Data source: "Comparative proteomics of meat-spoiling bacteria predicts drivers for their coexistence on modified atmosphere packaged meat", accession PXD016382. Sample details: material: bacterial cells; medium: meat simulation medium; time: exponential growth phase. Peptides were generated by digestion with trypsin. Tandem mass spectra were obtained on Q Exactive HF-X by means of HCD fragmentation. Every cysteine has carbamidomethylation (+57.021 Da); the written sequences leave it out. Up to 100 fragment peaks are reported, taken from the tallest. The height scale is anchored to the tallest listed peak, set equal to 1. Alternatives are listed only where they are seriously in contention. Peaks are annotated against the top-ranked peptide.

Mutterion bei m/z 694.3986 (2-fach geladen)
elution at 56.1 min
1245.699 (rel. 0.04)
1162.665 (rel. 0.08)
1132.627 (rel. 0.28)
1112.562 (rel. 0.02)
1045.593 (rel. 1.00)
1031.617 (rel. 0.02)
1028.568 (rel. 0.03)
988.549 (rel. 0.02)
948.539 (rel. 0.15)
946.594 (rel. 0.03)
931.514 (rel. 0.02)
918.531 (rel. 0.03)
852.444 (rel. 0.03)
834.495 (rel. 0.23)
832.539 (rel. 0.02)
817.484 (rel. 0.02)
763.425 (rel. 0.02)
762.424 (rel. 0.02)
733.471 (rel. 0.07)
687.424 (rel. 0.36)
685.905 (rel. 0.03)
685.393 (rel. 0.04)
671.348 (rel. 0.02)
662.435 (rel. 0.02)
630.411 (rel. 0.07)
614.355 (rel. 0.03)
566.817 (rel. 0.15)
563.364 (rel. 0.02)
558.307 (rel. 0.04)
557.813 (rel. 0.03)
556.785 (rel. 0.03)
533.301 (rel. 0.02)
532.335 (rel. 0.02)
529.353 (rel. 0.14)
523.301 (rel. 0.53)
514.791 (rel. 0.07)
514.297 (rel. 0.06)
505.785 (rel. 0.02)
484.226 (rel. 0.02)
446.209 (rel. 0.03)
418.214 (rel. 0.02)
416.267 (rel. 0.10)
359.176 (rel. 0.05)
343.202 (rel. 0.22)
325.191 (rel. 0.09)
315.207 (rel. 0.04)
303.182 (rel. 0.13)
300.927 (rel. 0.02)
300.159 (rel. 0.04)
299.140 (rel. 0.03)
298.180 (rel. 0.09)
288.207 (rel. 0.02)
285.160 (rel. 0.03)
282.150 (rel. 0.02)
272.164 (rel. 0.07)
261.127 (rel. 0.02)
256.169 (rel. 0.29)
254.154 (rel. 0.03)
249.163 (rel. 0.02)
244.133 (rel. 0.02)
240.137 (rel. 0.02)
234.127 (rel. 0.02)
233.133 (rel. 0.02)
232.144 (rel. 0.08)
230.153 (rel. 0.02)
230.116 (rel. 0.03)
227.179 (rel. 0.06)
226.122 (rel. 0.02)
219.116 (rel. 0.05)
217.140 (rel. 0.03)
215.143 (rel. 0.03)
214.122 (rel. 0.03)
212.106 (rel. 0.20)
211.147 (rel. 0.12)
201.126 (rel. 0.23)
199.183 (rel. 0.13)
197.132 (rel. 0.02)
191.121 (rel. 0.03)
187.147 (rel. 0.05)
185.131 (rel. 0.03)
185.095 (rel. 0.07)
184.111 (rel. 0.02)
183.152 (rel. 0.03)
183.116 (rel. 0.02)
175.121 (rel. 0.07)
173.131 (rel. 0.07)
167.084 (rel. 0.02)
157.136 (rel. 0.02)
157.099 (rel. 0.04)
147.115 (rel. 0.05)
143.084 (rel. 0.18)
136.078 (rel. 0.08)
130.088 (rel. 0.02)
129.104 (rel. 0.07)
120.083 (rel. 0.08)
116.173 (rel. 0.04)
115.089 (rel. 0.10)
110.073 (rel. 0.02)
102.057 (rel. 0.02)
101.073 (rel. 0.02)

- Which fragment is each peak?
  [(175.12, "y1"), (232.14, "y2"), (303.18, "y3"), (416.27, "y4"), (529.35, "y5"), (687.42, "y7"), (834.50, "y8"), (948.54, "y9"), (1045.59, "y10"), (523.30, "y10++"), (1132.63, "y11"), (566.82, "y11++"), (143.08, "b2"), (256.17, "b3"), (343.20, "b4"), (931.51, "y9-NH3"), (1028.57, "y10-NH3"), (514.30, "y10-H2O++"), (514.79, "y10-NH3++"), (557.81, "y11-H2O++"), (558.31, "y11-NH3++"), (614.36, "y12-H2O++"), (325.19, "b4-H2O"), (115.09, "a2"), (315.21, "a4"), (685.39, "p-H2O++"), (157.10, "SP-CO internal"), (157.14, "AL-CO internal"), (167.08, "SP-H2O internal"), (173.13, "LS-CO internal"), (183.12, "LS-H2O internal"), (184.11, "PN-CO internal"), (185.10, "SP internal"), (185.13, "AL internal"), (187.15, "TL-CO internal"), (197.13, "TL-H2O internal"), (199.18, "LL-CO internal"), (201.13, "LS internal"), (212.11, "PN internal"), (215.14, "TL internal"), (227.18, "LL internal"), (254.15, "ALS-H2O internal"), (272.16, "ALS internal"), (298.18, "LSP internal"), (299.14, "SPN internal"), (359.18, "PNF internal"), (446.21, "SPNF internal"), (120.08, "imm. F")]

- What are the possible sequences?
  AALSPNFGTLLAGR, high, 99%